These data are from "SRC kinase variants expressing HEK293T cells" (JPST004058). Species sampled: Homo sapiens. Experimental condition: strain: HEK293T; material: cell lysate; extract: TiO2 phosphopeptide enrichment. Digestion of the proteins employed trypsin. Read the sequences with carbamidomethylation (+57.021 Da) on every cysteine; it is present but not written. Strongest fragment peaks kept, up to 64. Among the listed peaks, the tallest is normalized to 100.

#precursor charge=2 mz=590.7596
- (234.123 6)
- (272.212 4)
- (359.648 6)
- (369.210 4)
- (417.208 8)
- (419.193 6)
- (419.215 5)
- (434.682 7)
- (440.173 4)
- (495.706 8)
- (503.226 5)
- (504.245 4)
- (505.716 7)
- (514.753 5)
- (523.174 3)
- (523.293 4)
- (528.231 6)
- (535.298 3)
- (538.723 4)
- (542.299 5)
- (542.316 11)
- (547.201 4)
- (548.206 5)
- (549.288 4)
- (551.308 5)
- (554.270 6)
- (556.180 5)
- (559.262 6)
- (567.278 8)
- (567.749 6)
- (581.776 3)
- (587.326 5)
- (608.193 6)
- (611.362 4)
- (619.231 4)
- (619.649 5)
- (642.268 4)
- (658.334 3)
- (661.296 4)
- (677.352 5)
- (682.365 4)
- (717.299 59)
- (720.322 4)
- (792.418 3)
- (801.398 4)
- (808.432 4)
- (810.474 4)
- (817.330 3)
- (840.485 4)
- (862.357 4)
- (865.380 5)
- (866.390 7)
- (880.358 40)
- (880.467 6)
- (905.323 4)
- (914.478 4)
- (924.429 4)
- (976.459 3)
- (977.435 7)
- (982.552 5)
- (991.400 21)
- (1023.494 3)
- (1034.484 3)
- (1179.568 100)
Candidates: {"ATQYGIY(+79.97)ER": 0.90}
Elemental formula: C49H74N13O19P
Calculated mass: 1179.4962 Da
Precursor mass error: +7.2 ppm
Share of listed intensity explained: 28%
Organism: Homo sapiens
Observed mass: 1179.505 Da
Order not shown by the fragments: A1-Q3, G5-I6, Y7-R9
Matched peaks: y7-H2O++ (495.71); b5-H2O+ (503.23); y3+ (547.20); y4-H2O+ (642.27); y5+ (717.30); y6-H2O+ (862.36); y6+ (880.36); y7-NH3+ (991.40)